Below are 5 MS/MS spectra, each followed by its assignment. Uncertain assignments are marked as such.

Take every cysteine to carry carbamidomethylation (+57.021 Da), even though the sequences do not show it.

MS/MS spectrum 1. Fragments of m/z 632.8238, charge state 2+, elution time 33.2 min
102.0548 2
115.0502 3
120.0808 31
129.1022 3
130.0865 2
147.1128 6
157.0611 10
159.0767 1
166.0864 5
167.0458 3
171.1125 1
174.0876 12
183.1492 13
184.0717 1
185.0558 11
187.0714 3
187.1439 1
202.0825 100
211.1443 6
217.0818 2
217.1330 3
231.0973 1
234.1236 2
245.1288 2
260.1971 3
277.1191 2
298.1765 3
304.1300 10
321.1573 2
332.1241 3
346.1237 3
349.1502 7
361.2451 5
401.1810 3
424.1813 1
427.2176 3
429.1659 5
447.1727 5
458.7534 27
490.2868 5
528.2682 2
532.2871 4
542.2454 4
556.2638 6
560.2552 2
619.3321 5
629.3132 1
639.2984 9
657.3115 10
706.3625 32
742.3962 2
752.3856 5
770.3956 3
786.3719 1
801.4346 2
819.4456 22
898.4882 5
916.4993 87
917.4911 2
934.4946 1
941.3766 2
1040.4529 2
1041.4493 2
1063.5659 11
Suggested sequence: SNFPISEETIK
How sure: 99%
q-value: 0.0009 | Measured neutral mass: 1263.633 Da | Residues the ladder does not order: S1-N2
Peak assignments: 147.1128 = y1, 260.1971 = y2, 361.2451 = y3, 490.2868 = y4, 619.3321 = y5, 706.3625 = y6, 819.4456 = y7, 916.4993 = y8, 458.7534 = y8(2+), 1063.5659 = y9, 532.2871 = y9(2+), 202.0825 = b2, 349.1502 = b3, 129.1022 = y1-H2O, 130.0865 = y1-NH3, 801.4346 = y7-H2O, 898.4882 = y8-H2O, 184.0717 = b2-H2O, 185.0558 = b2-NH3, 332.1241 = b3-NH3, 174.0876 = a2, 321.1573 = a3, 183.1492 = internal-PI-CO, 211.1443 = internal-PI, 217.0818 = internal-SE, 217.1330 = internal-FP-CO, 231.0973 = internal-ET, 245.1288 = internal-FP, 298.1765 = internal-PIS, 346.1237 = internal-SEE, 427.2176 = internal-PISE, 447.1727 = internal-SEET, 556.2638 = internal-PISEE, 657.3115 = internal-PISEET, 102.0548 = immonium E, 120.0808 = immonium F

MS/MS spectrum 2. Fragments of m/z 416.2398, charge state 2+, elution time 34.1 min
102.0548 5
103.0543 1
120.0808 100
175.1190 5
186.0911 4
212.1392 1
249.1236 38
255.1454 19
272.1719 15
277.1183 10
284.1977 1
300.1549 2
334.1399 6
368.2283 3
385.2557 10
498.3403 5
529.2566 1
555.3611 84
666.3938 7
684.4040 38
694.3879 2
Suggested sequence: FEGLLPR
How sure: 99%
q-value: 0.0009 | Measured neutral mass: 830.465 Da | Residues the ladder does not order: none
Peak assignments: 175.1190 = y1, 272.1719 = y2, 385.2557 = y3, 498.3403 = y4, 555.3611 = y5, 684.4040 = y6, 277.1183 = b2, 334.1399 = b3, 255.1454 = y2-NH3, 368.2283 = y3-NH3, 666.3938 = y6-H2O, 249.1236 = a2, 284.1977 = internal-GLL, 300.1549 = internal-EGL, 102.0548 = immonium E, 120.0808 = immonium F

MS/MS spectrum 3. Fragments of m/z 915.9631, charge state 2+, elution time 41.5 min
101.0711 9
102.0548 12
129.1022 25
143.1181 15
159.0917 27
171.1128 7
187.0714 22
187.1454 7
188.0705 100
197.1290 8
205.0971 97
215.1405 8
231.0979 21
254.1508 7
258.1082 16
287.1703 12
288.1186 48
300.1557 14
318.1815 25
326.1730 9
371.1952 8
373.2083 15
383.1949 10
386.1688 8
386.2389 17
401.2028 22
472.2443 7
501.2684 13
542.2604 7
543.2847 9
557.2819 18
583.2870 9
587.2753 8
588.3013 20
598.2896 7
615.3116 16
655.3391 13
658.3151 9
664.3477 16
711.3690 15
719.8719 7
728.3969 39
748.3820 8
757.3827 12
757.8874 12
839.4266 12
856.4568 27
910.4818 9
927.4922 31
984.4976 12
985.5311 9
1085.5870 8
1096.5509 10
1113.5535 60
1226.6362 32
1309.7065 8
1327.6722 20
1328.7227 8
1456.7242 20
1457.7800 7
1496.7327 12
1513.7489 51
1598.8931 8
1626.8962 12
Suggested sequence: TGKVDNIQAGELTEGIW
How sure: 99%
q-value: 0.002 | Measured neutral mass: 1829.912 Da | Residues the ladder does not order: T1-K3
Peak assignments: 205.0971 = y1, 318.1815 = y2, 287.1703 = b3, 386.2389 = b4, 501.2684 = b5, 615.3116 = b6, 728.3969 = b7, 856.4568 = b8, 927.4922 = b9, 984.4976 = b10, 1113.5535 = b11, 557.2819 = b11(2+), 1226.6362 = b12, 1327.6722 = b13, 664.3477 = b13(2+), 1456.7242 = b14, 1513.7489 = b15, 757.3827 = b15(2+), 587.2753 = y5-H2O, 598.2896 = b6-NH3, 711.3690 = b7-NH3, 839.4266 = b8-NH3, 655.3391 = b13-H2O(2+), 719.8719 = b14-H2O(2+), 1496.7327 = b15-NH3, 748.3820 = b15-H2O(2+), 143.1181 = internal-GI-CO, 171.1128 = internal-GI, 187.0714 = internal-GE, 187.1454 = internal-LT-CO, 197.1290 = internal-LT-H2O, 215.1405 = internal-LT, 231.0979 = internal-TE, 258.1082 = internal-AGE, 288.1186 = internal-TEG, 300.1557 = internal-GEL, 371.1952 = internal-AGEL, 386.1688 = internal-QAGE, 401.2028 = internal-GELT, 101.0711 = immonium Q, 102.0548 = immonium E, 159.0917 = immonium W, 757.8874 = b15(2+) 13C

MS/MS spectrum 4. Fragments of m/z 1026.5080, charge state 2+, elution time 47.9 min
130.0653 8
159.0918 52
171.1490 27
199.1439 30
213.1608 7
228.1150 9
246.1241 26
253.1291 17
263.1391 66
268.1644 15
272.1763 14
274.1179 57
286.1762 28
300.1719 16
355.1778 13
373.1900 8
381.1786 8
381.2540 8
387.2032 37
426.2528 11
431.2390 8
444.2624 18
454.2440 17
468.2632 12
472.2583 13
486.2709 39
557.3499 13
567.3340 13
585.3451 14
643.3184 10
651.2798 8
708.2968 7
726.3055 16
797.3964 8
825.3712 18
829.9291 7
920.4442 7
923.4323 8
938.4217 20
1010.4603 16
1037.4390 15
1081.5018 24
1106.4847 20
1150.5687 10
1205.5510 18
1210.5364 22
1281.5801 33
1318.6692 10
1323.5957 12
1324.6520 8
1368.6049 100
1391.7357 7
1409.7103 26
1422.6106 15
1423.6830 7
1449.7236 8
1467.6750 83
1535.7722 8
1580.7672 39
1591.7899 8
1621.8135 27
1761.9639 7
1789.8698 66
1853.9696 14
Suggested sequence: VVSWLVSSDNPQPEMAPPV
How sure: 55%
Measured neutral mass: 2051.001 Da
Peak assignments: 643.3184 = y6, 1281.5801 = y12, 1368.6049 = y13, 1467.6750 = y14, 1580.7672 = y15, 199.1439 = b2, 286.1762 = b3, 472.2583 = b4, 585.3451 = b5, 1409.7103 = b13, 268.1644 = b3-H2O, 454.2440 = b4-H2O, 567.3340 = b5-H2O, 171.1490 = a2, 444.2624 = a4, 557.3499 = a5, 355.1778 = internal-VSW-H2O, 373.1900 = internal-VSW, 387.2032 = internal-SWL, 486.2709 = internal-VSWL, 159.0918 = immonium W

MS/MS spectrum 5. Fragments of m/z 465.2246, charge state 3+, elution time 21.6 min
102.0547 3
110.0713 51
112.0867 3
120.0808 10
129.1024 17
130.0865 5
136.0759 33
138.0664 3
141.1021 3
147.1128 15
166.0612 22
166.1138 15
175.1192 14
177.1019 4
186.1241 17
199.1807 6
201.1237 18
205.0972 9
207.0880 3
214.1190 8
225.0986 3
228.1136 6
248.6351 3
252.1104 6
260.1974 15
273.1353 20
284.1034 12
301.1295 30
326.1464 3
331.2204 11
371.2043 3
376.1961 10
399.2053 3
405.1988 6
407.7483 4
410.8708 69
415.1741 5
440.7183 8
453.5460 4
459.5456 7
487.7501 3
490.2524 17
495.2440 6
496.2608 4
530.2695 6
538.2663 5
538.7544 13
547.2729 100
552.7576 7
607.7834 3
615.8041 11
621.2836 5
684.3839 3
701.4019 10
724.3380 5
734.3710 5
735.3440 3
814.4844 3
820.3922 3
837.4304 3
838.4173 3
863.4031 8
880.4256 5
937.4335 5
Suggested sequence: YHNVEGFTDRR
How sure: 99%
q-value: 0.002 | Measured neutral mass: 1392.652 Da | Residues the ladder does not order: G6-D9
Peak assignments: 175.1192 = y1, 331.2204 = y2, 166.1138 = y2(2+), 376.1961 = y6(2+), 880.4256 = y7, 440.7183 = y7(2+), 490.2524 = y8(2+), 547.2729 = y9(2+), 615.8041 = y10(2+), 410.8708 = y10(3+), 301.1295 = b2, 415.1741 = b3, 530.2695 = y4-NH3, 863.4031 = y7-NH3, 538.2663 = y9-H2O(2+), 538.7544 = y9-NH3(2+), 273.1353 = a2, 459.5456 = precursor-NH3(3+), 177.1019 = internal-GF-CO, 186.1241 = internal-NV-CO, 205.0972 = internal-GF, 214.1190 = internal-NV, 252.1104 = internal-HN, 102.0547 = immonium E, 110.0713 = immonium H, 112.0867 = immonium R-NH3, 120.0808 = immonium F, 136.0759 = immonium Y

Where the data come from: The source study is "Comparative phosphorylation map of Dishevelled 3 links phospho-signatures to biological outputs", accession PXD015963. This sample is of Homo sapiens origin. The sample was digested using trypsin. The measurements used LTQ Orbitrap Elite as the mass spectrometer and HCD for fragmentation.